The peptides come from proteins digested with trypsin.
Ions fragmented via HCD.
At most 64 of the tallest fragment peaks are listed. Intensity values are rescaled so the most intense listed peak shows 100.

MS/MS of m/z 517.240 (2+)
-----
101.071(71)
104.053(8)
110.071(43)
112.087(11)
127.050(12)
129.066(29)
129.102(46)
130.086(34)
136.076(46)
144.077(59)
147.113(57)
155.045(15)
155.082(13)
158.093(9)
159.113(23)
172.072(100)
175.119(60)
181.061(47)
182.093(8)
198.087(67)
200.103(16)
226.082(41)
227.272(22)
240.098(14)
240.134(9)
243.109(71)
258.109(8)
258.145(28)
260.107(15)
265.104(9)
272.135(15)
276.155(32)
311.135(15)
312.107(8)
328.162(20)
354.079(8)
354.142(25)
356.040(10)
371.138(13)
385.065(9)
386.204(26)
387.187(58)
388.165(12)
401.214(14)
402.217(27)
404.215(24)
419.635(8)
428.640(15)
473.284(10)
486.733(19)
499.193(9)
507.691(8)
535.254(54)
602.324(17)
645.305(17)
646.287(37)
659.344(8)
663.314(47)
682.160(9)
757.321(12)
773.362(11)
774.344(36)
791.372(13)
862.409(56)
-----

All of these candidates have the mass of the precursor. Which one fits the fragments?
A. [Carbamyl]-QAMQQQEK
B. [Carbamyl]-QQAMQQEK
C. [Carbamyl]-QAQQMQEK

[Carbamyl]-QAQQMQEK, listed as C.

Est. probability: 0.85
Peaks accounted for: [(101.071, "imm(Q)"), (104.053, "imm(M)"), (129.102, "y1-H2O"), (130.086, "y1-NH3"), (144.077, "a1"), (147.113, "y1"), (172.072, "b1"), (200.103, "internal AQ"), (226.082, "b2-NH3"), (240.098, "internal QE-H2O"), (243.109, "b2"), (258.109, "internal QE"), (258.145, "y2-H2O"), (260.107, "internal QM"), (276.155, "y2"), (328.162, "internal AQQ"), (354.142, "b3-NH3"), (386.204, "y3-H2O"), (387.187, "y3-NH3"), (388.165, "internal QQM"), (404.215, "y3"), (535.254, "y4"), (645.305, "y5-H2O"), (646.287, "y5-NH3"), (663.314, "y5"), (773.362, "y6-H2O"), (774.344, "y6-NH3"), (791.372, "y6"), (862.409, "y7")]